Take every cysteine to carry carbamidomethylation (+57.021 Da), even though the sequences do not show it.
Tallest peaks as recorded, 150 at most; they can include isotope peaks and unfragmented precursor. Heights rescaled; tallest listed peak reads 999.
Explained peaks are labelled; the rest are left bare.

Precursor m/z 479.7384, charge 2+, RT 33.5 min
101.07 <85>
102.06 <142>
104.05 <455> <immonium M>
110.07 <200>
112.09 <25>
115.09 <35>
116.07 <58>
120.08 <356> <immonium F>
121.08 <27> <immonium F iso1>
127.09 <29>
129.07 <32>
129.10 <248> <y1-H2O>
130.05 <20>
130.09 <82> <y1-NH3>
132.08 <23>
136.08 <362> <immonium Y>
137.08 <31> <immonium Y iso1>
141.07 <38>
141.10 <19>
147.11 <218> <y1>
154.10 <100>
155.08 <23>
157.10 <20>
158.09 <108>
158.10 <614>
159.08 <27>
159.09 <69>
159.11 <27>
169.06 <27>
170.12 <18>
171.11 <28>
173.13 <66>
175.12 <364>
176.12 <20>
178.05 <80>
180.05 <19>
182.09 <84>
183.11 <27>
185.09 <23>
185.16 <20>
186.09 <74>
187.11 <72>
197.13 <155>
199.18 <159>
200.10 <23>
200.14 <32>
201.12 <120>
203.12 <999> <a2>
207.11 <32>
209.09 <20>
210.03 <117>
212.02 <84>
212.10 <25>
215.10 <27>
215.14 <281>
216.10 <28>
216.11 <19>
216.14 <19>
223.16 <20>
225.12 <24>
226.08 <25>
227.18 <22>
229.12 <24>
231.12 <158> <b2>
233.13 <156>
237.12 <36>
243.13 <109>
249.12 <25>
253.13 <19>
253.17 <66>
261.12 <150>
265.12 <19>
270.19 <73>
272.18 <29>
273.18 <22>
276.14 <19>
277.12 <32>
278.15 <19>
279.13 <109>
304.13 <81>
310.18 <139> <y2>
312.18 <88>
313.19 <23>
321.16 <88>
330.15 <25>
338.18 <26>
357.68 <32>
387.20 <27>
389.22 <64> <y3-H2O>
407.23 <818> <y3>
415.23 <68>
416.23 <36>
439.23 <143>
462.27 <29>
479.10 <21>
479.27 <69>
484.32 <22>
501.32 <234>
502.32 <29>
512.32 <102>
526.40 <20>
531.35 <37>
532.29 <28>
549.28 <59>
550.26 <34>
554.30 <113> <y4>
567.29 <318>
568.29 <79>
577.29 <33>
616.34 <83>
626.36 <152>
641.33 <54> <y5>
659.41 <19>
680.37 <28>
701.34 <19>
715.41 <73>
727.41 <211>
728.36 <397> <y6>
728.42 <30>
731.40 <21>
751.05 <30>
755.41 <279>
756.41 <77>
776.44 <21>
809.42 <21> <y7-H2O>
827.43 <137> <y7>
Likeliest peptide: MVSSFPYK - 99%
Calculated mass: 957.4630 Da
Precursor neutral mass: 957.462 Da

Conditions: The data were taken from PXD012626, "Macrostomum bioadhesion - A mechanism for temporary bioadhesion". The sample originates from Macrostomum lignano. Recorded for this sample: strain: DV1; material: tail tissue; extract: deglycosylated. The peptides result from digestion with trypsin. MS/MS on Q Exactive, fragmentation by HCD.